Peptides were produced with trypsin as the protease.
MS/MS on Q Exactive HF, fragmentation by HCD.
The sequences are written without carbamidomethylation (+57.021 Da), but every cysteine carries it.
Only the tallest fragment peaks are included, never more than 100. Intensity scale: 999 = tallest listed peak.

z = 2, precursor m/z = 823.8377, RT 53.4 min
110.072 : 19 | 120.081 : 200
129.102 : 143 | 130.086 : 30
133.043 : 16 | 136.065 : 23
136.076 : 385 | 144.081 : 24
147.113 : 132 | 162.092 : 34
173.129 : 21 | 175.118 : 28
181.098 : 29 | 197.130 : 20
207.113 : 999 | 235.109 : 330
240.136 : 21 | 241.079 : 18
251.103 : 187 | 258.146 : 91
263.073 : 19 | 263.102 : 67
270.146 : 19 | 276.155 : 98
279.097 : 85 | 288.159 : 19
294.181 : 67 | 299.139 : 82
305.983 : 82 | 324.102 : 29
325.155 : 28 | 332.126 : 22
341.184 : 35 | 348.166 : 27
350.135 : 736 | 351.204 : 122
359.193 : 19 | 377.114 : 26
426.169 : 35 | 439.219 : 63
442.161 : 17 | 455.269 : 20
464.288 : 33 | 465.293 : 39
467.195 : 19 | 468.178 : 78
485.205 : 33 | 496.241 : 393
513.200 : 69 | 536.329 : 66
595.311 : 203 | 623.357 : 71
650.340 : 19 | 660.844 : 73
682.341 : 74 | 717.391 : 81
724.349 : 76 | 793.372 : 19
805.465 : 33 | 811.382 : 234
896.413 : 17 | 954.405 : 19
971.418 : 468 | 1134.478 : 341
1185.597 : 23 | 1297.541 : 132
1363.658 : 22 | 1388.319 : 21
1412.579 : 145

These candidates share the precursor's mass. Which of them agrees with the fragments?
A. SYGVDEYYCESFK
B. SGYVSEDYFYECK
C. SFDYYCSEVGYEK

Answer: C

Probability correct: 99%
Marked peaks:
- immonium F, 120.081
- y1-H2O, 129.102
- y1-NH3, 130.086
- immonium C(cam), 133.043
- immonium Y, 136.076
- y1, 147.113
- a2, 207.113
- b2, 235.109
- internal DY-CO, 251.103
- y2-H2O, 258.146
- internal FD, 263.102
- y2, 276.155
- internal DY, 279.097
- internal YC, 324.102
- b3-H2O, 332.126
- b3, 350.135
- internal CSE, 377.114
- internal FDY, 426.169
- y3, 439.219
- internal DYY, 442.161
- a4, 485.205
- y4, 496.241
- b4, 513.200
- y5, 595.311
- y6, 724.349
- y7-H2O, 793.372
- y7, 811.382
- y8, 971.418
- y9, 1134.478
- y10, 1297.541
- y11, 1412.579